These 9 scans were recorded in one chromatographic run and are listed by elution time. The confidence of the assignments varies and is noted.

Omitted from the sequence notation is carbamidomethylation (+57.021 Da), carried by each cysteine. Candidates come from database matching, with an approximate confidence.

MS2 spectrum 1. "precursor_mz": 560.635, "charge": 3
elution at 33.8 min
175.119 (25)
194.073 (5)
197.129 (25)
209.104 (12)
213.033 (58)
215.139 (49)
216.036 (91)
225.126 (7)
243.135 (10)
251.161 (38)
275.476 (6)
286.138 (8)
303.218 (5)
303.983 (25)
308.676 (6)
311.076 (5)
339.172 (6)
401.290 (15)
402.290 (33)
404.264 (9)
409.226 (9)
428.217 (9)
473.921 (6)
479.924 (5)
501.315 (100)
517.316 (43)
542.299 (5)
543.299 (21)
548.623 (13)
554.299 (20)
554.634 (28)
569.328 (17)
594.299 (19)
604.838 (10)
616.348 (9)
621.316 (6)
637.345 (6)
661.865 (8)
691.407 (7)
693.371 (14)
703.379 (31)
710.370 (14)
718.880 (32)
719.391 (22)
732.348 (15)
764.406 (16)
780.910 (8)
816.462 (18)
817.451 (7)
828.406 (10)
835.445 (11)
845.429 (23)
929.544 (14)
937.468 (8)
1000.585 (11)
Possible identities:
  EINNAHAILSDPTKR picked at isotope +1 (prob. 99%)
Elemental formula: C71H119N23O24
Interpreted peaks:
ion	m/z
y1	175.119
internal-AH	209.104
a2	215.139
b2-18	225.126
b2	243.135
y4^2+	251.161
y2	303.218
y5^2+	308.676
b3-18	339.172
y3	404.264
y4	501.315
precursor-18^3+	554.299
precursor-17^3+	554.634
y10^2+	569.328
y11^2+	604.838
y5	616.348
y12^2+	661.865
y6	703.379
y13-17^2+	710.370
y13^2+	718.880
b7-18	732.348
y7	816.462
b8-18	845.429
y8	929.544
y9	1000.585

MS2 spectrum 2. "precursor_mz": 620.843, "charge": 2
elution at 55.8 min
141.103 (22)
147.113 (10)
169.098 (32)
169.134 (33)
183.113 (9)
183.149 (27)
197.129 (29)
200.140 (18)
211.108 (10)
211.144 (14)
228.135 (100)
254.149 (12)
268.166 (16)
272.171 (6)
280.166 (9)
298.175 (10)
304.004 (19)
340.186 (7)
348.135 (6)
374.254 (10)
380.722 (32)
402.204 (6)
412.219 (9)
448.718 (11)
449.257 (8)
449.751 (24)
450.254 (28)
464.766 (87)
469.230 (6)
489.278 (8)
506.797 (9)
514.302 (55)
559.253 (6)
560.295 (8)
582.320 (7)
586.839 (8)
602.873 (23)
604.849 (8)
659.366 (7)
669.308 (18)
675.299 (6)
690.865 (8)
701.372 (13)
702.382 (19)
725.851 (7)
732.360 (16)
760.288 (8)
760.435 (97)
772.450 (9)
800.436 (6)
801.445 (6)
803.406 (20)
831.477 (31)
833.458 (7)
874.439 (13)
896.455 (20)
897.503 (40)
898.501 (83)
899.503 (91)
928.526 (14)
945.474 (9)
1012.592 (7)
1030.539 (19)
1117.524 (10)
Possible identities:
  PIEEIVIENGK (prob. 70%)
Interpreted peaks:
ion	m/z
y1	147.113
a2	183.149
b2	211.144
b3	340.186
b4	469.230
y5	560.295
b5	582.320
y6	659.366
y7	772.450
y9	1030.539

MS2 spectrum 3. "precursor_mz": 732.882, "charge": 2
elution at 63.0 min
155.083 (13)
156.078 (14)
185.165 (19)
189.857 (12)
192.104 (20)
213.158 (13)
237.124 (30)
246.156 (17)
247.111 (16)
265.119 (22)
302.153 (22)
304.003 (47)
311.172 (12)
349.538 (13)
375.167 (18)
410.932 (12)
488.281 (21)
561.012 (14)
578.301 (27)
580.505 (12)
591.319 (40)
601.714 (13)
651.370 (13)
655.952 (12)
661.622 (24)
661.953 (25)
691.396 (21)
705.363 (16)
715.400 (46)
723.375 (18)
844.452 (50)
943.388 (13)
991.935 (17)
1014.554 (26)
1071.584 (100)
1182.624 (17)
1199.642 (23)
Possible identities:
  YTQGGLENLELAR picked at isotope +1 (prob. 99%)
Elemental formula: C63H102N18O22
Interpreted peaks:
ion	m/z
a2	237.124
y2	246.156
b2-18	247.111
b2	265.119
b3-18	375.167
y4	488.281
y11-18^2+	591.319
y6	715.400
precursor-18^2+	723.375
y7	844.452
y9	1014.554
y10	1071.584
y11-17	1182.624
y11	1199.642

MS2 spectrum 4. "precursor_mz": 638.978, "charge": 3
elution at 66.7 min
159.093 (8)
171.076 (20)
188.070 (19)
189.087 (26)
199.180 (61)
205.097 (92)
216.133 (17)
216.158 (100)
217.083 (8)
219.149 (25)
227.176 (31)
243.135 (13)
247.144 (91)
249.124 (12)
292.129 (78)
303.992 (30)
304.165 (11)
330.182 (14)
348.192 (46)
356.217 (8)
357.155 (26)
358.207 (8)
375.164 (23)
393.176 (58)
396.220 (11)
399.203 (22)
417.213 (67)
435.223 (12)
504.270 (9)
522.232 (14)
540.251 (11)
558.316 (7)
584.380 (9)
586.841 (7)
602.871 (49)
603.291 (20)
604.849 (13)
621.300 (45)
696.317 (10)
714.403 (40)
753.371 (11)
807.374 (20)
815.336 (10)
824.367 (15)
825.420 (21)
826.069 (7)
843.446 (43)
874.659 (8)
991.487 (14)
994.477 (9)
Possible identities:
  VHGDVGMAGVAIDTVEDTK picked at isotope +1 (prob. 30%)
Interpreted peaks:
ion	m/z
b4^2+	205.097
b7	696.317
y15^2+	753.371
y7	807.374
b9	824.367
y9	991.487
b11	994.477

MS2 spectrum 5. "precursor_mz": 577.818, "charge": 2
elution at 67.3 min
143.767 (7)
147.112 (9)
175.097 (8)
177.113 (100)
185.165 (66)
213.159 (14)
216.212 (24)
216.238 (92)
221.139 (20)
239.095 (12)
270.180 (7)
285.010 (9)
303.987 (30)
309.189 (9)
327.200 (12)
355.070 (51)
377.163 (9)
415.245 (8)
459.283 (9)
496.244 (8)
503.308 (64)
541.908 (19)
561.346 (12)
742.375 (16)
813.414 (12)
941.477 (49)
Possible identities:
  LVGAAFVDYAK picked at isotope +1 (prob. 99%)
Elemental formula: C55H84N12O15
Interpreted peaks:
ion	m/z
y1	147.112
a2	185.165
b2	213.159
b3	270.180
y4	496.244
y6	742.375
y7	813.414
y9	941.477

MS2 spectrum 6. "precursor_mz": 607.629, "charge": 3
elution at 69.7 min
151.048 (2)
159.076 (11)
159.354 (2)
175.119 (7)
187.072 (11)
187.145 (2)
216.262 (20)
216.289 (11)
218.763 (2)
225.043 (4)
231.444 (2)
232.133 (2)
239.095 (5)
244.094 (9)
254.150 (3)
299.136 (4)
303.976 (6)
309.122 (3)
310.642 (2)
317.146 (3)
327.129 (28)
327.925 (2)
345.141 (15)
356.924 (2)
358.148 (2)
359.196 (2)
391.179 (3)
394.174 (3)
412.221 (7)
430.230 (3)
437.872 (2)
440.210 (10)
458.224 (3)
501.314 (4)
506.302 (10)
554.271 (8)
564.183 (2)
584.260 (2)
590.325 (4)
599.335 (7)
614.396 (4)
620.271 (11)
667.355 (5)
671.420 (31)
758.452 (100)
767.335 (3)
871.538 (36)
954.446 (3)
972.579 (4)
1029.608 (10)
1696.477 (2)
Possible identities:
  HGYPVIATDVFPESCK picked at isotope +1 (prob. 80%)
Interpreted peaks:
ion	m/z
y5^2+	310.642
b3	358.148
y3	394.174
b5	554.271
y5	620.271
b6	667.355
y6	767.335

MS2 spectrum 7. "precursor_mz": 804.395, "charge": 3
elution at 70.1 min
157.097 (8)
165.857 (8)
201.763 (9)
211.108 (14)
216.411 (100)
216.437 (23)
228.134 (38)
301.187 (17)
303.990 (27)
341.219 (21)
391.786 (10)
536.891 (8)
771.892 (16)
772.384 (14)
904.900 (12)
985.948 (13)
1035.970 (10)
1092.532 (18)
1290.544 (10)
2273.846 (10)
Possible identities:
  VQLVYDTSENTHFINAYNPGK picked at isotope +1 (prob. 60%)
Interpreted peaks:
ion	m/z
b2-17	211.108
b2	228.134
y3	301.187
b3	341.219
y17^2+	985.948

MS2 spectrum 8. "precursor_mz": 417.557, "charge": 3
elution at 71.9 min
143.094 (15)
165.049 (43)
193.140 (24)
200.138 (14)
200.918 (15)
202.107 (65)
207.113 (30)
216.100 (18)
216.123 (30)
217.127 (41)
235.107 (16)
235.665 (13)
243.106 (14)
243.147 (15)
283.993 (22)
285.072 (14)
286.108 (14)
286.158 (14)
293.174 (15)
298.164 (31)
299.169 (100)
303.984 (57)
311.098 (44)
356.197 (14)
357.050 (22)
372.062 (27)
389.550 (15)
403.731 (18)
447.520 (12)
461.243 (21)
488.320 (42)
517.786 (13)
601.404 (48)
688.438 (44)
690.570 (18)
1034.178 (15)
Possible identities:
  TNIDLSHLIHS picked at isotope +1 (prob. 80%)
Interpreted peaks:
ion	m/z
b2	216.100
y2	243.106
y3	356.197
y7^2+	403.731
y8^2+	461.243
y9^2+	517.786

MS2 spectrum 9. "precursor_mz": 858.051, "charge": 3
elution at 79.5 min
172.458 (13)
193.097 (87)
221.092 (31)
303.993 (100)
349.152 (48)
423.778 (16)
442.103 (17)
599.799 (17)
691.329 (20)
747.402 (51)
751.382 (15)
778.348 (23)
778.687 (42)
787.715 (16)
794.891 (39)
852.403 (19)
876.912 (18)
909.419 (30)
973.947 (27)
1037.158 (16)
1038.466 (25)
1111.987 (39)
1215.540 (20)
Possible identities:
  GYQFEEDNPYLSHEDPFAEGVK picked at isotope +1 (prob. 90%)
Elemental formula: C116H159N27O40
Interpreted peaks:
ion	m/z
a2	193.097
b2	221.092
b3	349.152
y7	747.402
y14^2+	794.891
y16^2+	909.419
y17^2+	973.947
y18^2+	1038.466
y19^2+	1111.987

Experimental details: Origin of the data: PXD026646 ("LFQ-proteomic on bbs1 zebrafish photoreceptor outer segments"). Sample origin: Danio rerio. Sample conditions: material: photoreceptor outer segments (retina); genotype: wild type sibling; time: adult, 5 months; extract: sucrose gradient enriched outer segments. The proteins underwent trypsin digestion. The instrument in this experiment was Q Exactive HF; ions were fragmented by HCD.